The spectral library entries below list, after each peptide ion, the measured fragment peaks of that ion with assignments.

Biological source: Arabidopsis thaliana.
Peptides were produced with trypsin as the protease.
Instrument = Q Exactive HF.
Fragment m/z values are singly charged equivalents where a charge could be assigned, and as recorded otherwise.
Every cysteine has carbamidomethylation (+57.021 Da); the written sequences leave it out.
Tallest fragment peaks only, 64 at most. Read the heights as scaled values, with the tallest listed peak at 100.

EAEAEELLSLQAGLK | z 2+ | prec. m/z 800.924
BEGIN PEAKS
'120.081' '20'
'129.102' '14' [y1-H2O]
'136.076' '52'
'147.113' '15' [y1]
'155.082' '15'
'159.092' '11'
'171.112' '9' [int. GL]
'173.092' '23' [a2]
'173.129' '12'
'175.119' '13'
'181.097' '9'
'183.076' '29' [b2-H2O]
'185.165' '9'
'201.087' '66' [b2]
'201.120' '10'
'213.160' '9'
'241.082' '7' [int. EE-H2O]
'242.150' '8' [int. LQ]
'259.094' '21' [int. EE]
'260.196' '7' [y2]
'273.120' '9'
'284.124' '13'
'284.196' '19'
'288.203' '9'
'292.129' '9'
'312.119' '50' [b3-H2O]
'317.218' '16' [y3]
'326.116' '9'
'330.129' '56' [b3]
'346.176' '10'
'372.177' '9' [int. EEL]
'376.224' '11'
'383.154' '27' [b4-H2O]
'388.256' '24' [y4]
'401.166' '14' [b4]
'459.170' '9' [int. EAEE]
'499.289' '8' [y5-NH3]
'512.198' '18' [b5-H2O]
'516.315' '25' [y5]
'530.204' '12' [b5]
'629.274' '10'
'629.396' '23' [y6]
'641.237' '18' [b6-H2O]
'659.247' '15' [b6]
'714.417' '29'
'716.431' '100' [y7]
'772.327' '8'
'829.515' '86' [y8]
'916.477' '9'
'940.422' '17'
'942.600' '57' [y9]
'1008.026' '8'
'1053.475' '9'
'1071.643' '61' [y10]
'1122.555' '14'
'1129.601' '17'
'1200.683' '48' [y11]
'1203.632' '10'
'1216.597' '7'
'1217.629' '12'
'1271.724' '35' [y12]
'1601.869' '32'
'2016.030' '8'
'2261.156' '10'
END PEAKS
Est. probability: 0.99

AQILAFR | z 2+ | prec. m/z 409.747
BEGIN PEAKS
'70.066' '6'
'72.081' '20'
'74.061' '2'
'84.045' '3' [Q-NH3 immonium]
'84.081' '7'
'86.097' '43' [L/I immonium]
'89.071' '38'
'89.077' '2'
'101.072' '2' [Q immonium]
'110.072' '8'
'120.081' '18' [F immonium]
'129.067' '1'
'129.103' '7'
'130.086' '2'
'136.076' '22'
'143.118' '2'
'147.113' '8'
'155.082' '2'
'158.092' '2' [y1-NH3]
'166.050' '8'
'171.150' '2'
'172.108' '7' [a2]
'173.129' '17'
'175.119' '17' [y1]
'177.102' '4'
'183.076' '42' [b2-NH3]
'185.129' '2' [int. LA]
'185.164' '5'
'197.128' '5'
'199.180' '2' [int. IL-CO]
'200.103' '100' [b2]
'201.124' '9'
'205.098' '2'
'223.561' '1'
'226.154' '1'
'227.174' '2' [int. IL]
'233.165' '4'
'244.166' '10'
'249.160' '10'
'253.657' '2' [y4^2]
'296.166' '2'
'305.123' '2'
'310.173' '1'
'313.186' '9' [b3]
'322.187' '7' [y2]
'366.503' '1'
'376.197' '2' [y3-NH3]
'392.720' '6'
'393.225' '31' [y3]
'403.193' '4'
'403.521' '2'
'458.303' '1'
'489.286' '2' [y4-NH3]
'506.309' '59' [y4]
'516.312' '2'
'536.252' '1'
'540.238' '1'
'544.274' '7'
'549.245' '1'
'559.322' '2'
'619.392' '73' [y5]
'657.358' '1'
'729.439' '15'
'730.422' '7' [y6-NH3]
END PEAKS
Est. probability: 0.99

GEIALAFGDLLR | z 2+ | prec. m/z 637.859
BEGIN PEAKS
'89.060' '9'
'99.044' '5'
'101.071' '11'
'102.055' '8' [E immonium]
'110.072' '11'
'120.081' '63' [F immonium]
'129.066' '6'
'129.102' '19'
'130.049' '5'
'130.086' '7'
'133.086' '20'
'136.076' '25'
'143.117' '7'
'147.076' '9'
'147.113' '13'
'157.134' '17' [int. IA-CO]
'159.076' '10' [a2]
'159.091' '5'
'173.129' '13'
'175.119' '27' [y1]
'183.149' '10'
'185.128' '19' [int. IA]
'187.071' '32' [b2]
'187.144' '31'
'200.139' '7'
'201.124' '22' [int. DL-CO]
'211.144' '11'
'215.138' '11'
'223.108' '9'
'228.134' '8'
'229.117' '10' [int. DL]
'233.164' '6'
'234.123' '6'
'256.164' '7' [int. ALA]
'258.107' '7'
'272.159' '8' [a3]
'276.132' '5' [int. AFG]
'291.097' '34'
'300.155' '58' [b3]
'326.169' '6'
'343.196' '5' [a4]
'362.134' '22'
'371.191' '41' [b4]
'401.286' '16' [y3]
'431.236' '35'
'442.231' '11'
'456.279' '5'
'478.163' '5'
'544.315' '7'
'545.321' '16'
'547.182' '11'
'567.268' '8'
'573.336' '32' [y5]
'589.284' '15'
'692.385' '12'
'720.404' '69' [y6]
'779.416' '13'
'791.441' '100' [y7]
'818.400' '6'
'894.447' '11'
'895.453' '18'
'904.529' '58' [y8]
'975.563' '55' [y9]
'1649.708' '15'
END PEAKS
Est. probability: 0.85
Not ruled out: GELALAFGDLLR 0.10

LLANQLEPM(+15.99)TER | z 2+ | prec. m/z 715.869
BEGIN PEAKS
'101.071' '5' [Q immonium]
'110.072' '4'
'129.102' '4'
'132.077' '4'
'136.076' '4'
'158.092' '3' [y1-NH3]
'169.061' '3'
'175.119' '11' [y1]
'186.087' '9' [int. AN]
'199.180' '60' [a2]
'203.114' '4'
'226.082' '4'
'227.175' '53' [b2]
'242.150' '3' [int. QL]
'243.109' '13' [int. NQ]
'297.118' '5'
'298.212' '15' [b3]
'299.172' '6' [int. LAN]
'304.162' '3' [y2]
'314.145' '17' [int. ANQ]
'325.152' '3'
'356.192' '6' [int. NQL]
'365.182' '3'
'367.235' '5'
'382.207' '5'
'405.209' '5' [y3]
'410.204' '8'
'412.254' '12' [b4]
'427.230' '13' [int. LANQ]
'429.284' '6'
'456.281' '3'
'485.238' '3' [int. NQLE]
'495.290' '5'
'506.262' '4'
'512.318' '3' [a5]
'523.287' '17' [b5-NH3]
'540.316' '12' [b5]
'549.745' '4'
'556.271' '5'
'585.298' '30' [y5-CH4SO]
'608.377' '4'
'636.378' '4' [b6-NH3]
'649.297' '100' [y5]
'652.330' '3'
'669.355' '3'
'760.329' '5' [y6-H2O]
'778.340' '62' [y6]
'827.427' '23' [y7-CH4SO]
'891.424' '62' [y7]
'917.896' '5'
'955.486' '7' [y8-CH4SO]
'1001.469' '7' [y8-H2O]
'1002.458' '10' [y8-NH3]
'1019.482' '23' [y8]
'1069.524' '14' [y9-CH4SO]
'1099.473' '4'
'1116.486' '3'
'1123.535' '3'
'1133.524' '28' [y9]
'1140.560' '22' [y10-CH4SO]
'1187.534' '12' [y10-NH3]
'1204.564' '36' [y10]
'1300.622' '5' [y11-NH3]
'1412.722' '6'
END PEAKS
Est. probability: 0.99